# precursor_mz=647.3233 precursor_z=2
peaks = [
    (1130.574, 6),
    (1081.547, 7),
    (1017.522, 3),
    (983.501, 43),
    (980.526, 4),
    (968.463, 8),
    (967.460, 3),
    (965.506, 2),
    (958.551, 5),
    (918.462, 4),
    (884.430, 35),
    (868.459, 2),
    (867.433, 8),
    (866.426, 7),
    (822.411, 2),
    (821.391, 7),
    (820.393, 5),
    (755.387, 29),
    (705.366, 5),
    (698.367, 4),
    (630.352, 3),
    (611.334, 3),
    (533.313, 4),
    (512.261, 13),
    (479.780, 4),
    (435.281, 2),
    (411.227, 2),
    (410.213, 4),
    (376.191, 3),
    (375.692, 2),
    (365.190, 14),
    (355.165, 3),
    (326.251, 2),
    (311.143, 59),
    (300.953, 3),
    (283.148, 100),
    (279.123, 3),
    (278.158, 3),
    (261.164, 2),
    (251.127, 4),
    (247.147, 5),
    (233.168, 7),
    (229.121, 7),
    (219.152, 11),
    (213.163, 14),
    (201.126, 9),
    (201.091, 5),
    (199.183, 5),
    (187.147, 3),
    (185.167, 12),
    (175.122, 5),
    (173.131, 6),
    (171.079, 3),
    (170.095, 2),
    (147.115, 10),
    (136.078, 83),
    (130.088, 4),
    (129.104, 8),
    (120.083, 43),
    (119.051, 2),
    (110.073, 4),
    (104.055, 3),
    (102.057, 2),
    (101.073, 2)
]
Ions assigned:
m/z 147.115: y1 +K
m/z 278.158: y2 +M
m/z 365.190: y3 +S
m/z 512.261: y4 +F
m/z 611.334: y5 +V
m/z 698.367: y6 +S
m/z 755.387: y7 +G
m/z 884.430: y8 +E
m/z 983.501: y9 +V
m/z 1130.574: y10 +F
m/z 311.143: b2 +YF
m/z 410.213: b3 +V
m/z 129.104: y1-H2O
m/z 130.088: y1-NH3
m/z 866.426: y8-H2O
m/z 283.148: a2
m/z 201.126: internal VE-CO
m/z 219.152: internal FV-CO
m/z 229.121: internal VE
m/z 247.147: internal FV
m/z 376.191: internal FVE
m/z 102.057: imm E
m/z 104.055: imm M
m/z 120.083: imm F
m/z 136.078: imm Y
m/z 867.433: y8-H2O M+1
Top hit: YFVEGSVFSMK, 0.99
Formula: C61H88N12O17S
Bonds covered: 10 of 10
Observed mass: 1292.632 Da

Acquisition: Digested with trypsin. Instrument = Q Exactive HF-X; fragmentation = HCD.